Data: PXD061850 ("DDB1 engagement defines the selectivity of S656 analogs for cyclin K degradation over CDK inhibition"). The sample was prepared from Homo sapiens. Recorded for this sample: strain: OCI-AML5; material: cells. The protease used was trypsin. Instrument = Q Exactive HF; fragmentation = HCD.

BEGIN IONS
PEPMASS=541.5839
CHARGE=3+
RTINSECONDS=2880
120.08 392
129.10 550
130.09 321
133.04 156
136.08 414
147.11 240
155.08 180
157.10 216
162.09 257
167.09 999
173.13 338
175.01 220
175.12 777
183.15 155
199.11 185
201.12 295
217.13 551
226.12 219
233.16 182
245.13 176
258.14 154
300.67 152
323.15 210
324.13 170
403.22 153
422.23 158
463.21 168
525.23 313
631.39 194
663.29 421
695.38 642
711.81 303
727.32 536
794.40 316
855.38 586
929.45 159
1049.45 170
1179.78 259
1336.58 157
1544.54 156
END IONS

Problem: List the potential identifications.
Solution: ISPFEH[Carbamidomethyl]QTYC[Carbamidomethyl]QR, probability 90%

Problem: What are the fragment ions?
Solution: 175.12 -> y1 | 855.38 -> y6 | 727.32 -> y5 | 663.29 -> y9^2 | 136.08 -> imm Y | 120.08 -> imm F | 173.13 -> a2 | 525.23 -> y7^2 | 711.81 -> y10^2 | 201.12 -> b2 | 1049.45 -> y7 | 463.21 -> y3 | 133.04 -> imm C(cam)

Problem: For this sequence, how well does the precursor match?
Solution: The deviation from the calculated m/z of 541.5842 is -0.5 ppm.

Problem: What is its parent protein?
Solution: Mitogen-activated protein kinase 1 (MAPK1, P28482), residues 56 to 67 (shared; other genes: 1).

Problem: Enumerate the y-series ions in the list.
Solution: y1, y3, y5, y6, y7, y9 and y10.